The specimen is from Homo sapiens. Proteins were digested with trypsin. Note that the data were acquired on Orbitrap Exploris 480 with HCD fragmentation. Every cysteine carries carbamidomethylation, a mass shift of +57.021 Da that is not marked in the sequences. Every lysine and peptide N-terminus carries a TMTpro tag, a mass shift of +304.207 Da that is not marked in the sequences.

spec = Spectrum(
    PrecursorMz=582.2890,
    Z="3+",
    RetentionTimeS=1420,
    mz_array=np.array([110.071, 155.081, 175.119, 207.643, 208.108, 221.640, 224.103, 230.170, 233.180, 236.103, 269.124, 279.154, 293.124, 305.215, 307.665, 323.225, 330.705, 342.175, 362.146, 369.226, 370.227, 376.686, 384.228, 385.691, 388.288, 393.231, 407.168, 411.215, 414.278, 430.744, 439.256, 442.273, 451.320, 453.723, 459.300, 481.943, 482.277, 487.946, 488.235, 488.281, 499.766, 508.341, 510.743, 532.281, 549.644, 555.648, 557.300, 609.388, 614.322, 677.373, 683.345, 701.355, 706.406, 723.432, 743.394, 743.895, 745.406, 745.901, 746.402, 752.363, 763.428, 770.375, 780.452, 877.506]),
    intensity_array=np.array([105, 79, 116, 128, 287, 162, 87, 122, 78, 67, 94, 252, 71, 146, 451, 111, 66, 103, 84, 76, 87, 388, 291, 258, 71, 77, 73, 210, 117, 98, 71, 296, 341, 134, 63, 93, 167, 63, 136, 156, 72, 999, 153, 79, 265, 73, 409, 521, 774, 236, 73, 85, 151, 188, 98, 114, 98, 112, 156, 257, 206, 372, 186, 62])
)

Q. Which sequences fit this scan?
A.
1) HDGSS(ph)PGNTGK	90%
2) HDGS(ph)SPGNTGK	10%
The fragments leave the site open.

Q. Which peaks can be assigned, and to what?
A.
y2: 508.34
b3: 614.32
y3: 609.39
b3++: 307.67
b2: 557.30
b5-H3PO4: 770.38
y1: 451.32
b1: 442.27
b5-H3PO4++: 385.69
b2++: 279.15
y5-NH3: 763.43
y4: 723.43
y5: 780.45
b1++: 221.64
y4-NH3: 706.41
whole tag: 305.22
a1: 414.28
immonium H: 110.07
b4-H2O++: 342.18
y6-NH3++: 430.74
internal-PGN: 269.12
b4: 701.36
internal-PG: 155.08
b4-H2O: 683.35
y6++: 439.26
y6: 877.51